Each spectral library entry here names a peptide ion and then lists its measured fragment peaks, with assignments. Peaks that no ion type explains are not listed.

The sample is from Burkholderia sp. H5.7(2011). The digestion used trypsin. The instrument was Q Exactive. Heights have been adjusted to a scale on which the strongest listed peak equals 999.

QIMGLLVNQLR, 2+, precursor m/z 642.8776
1043.602 ... 999 <y9>
912.563 ... 542 <y8>
855.539 ... 125 <y7>
742.456 ... 579 <y6>
639.357 ... 26 <b6-NH3>
638.370 ... 27 <b6-H2O>
633.870 ... 300 <precursor-H2O++>
629.373 ... 403 <y5>
530.303 ... 249 <y4>
526.270 ... 76 <b5-NH3>
513.278 ... 53 <y4-NH3>
413.184 ... 267 <b4-NH3>
412.200 ... 50 <b4-H2O>
356.162 ... 220 <b3-NH3>
355.180 ... 50 <b3-H2O>
288.202 ... 50 <y2>
242.150 ... 172 <b2>
224.139 ... 203 <b2-H2O>
214.155 ... 635 <a2>
175.119 ... 131 <y1>
171.112 ... 25 <internal-GL>
143.118 ... 26 <internal-GL-CO>
104.053 ... 150 <imm. M>
101.071 ... 60 <a1>
Confidence: 0.99